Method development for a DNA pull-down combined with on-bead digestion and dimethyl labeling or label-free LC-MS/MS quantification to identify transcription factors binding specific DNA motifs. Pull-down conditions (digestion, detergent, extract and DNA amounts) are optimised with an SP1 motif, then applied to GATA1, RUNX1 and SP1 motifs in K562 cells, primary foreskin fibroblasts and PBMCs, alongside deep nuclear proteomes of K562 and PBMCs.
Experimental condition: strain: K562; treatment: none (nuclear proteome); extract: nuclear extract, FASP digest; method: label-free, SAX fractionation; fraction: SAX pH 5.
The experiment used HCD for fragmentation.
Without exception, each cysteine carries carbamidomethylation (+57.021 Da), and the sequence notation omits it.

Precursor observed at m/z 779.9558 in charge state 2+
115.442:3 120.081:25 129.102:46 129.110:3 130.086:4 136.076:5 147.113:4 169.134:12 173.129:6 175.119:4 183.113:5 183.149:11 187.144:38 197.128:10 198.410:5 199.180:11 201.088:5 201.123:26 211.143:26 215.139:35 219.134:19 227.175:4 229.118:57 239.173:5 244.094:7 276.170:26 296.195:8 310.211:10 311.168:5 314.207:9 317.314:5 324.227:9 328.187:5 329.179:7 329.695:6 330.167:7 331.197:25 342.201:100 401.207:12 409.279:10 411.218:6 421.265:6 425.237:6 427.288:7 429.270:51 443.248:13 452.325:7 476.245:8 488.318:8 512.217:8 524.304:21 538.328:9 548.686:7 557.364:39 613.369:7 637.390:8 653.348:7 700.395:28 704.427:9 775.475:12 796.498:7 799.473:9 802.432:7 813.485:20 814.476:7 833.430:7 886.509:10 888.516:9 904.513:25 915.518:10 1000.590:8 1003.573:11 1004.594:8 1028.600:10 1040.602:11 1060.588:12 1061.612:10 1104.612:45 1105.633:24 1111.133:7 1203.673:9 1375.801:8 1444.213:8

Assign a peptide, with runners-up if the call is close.
LDLITVEAFKPILS - 99%

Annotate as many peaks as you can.
imm. F: 120.08
a2: 201.12
y2: 219.13
b2: 229.12
a3: 314.21
int. PIL: 324.23
int. TVE: 330.17
b3: 342.20
int. LITV: 427.29
y4: 429.27
int. DLIT: 443.25
int. KPIL: 452.33
b5-H2O: 538.33
y5: 557.36
b6-H2O: 637.39
y6: 704.43
y7: 775.48
y8-H2O: 886.51
y8: 904.51
y9: 1003.57

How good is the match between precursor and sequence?
The calculated m/z comes out at 779.9582, for an error of -3.0 ppm.